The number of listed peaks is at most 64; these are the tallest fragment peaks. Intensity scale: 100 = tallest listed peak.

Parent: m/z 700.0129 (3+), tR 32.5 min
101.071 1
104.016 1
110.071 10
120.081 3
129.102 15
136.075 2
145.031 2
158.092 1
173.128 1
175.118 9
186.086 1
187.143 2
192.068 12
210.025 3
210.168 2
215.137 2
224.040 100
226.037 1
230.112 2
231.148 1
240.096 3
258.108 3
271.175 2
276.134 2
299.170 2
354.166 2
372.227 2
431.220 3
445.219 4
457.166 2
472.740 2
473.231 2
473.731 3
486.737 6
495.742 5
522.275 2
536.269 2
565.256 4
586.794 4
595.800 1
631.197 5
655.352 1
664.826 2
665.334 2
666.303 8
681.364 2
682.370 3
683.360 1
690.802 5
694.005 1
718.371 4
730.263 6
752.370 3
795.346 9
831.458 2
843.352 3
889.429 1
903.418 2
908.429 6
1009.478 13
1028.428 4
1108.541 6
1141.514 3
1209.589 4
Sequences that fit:
  KFQYGQHTVTIETGMMAR | 99%
Mods: none; Molecular formula: C91H144N26O27S2; Monoisotopic mass: 2097.0136 Da; Neutral mass: 2097.017 Da
What each peak is:
* 101.071 = imm Q
* 110.071 = imm H
* 120.081 = imm F
* 136.075 = imm Y
* 158.092 = y1-NH3
* 175.118 = y1
* 445.219 = b7^2
* 486.737 = b8-H2O^2
* 495.742 = b8^2
* 536.269 = b9-H2O^2
* 565.256 = y5
* 586.794 = b10-H2O^2
* 595.800 = b10^2
* 664.826 = y12-H2O^2
* 665.334 = y12-H2O^2 iso1
* 666.303 = y6
* 694.005 = parent-H2O^3
* 752.370 = b6
* 795.346 = y7
* 889.429 = b7
* 903.418 = y16-NH3^2
* 908.429 = y8
* 1009.478 = y9
* 1108.541 = y10
* 1209.589 = y11

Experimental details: Digestion of the proteins employed trypsin. Which instrument? Q Exactive HF.